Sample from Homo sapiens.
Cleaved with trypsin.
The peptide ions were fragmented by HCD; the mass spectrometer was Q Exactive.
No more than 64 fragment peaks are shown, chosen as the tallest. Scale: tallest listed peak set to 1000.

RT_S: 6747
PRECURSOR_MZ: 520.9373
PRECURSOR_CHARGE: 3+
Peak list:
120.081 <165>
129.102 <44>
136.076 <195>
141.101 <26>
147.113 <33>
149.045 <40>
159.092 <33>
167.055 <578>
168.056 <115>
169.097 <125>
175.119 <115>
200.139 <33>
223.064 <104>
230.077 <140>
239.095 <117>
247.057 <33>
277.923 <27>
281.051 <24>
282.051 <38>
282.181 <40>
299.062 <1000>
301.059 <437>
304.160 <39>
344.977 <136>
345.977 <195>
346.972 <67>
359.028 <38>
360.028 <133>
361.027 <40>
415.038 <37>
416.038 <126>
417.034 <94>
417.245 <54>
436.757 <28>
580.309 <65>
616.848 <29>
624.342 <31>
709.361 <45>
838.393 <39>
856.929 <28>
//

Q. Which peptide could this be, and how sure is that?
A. DNIPALVEEYLER [near certain, 99%]

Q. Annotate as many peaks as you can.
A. y_1 = 175.119, y_2 = 304.160, y_3 = 417.245, y_4 = 580.309, y_6 = 838.393, b_2 = 230.077, b_6 = 624.342, imm Y = 136.076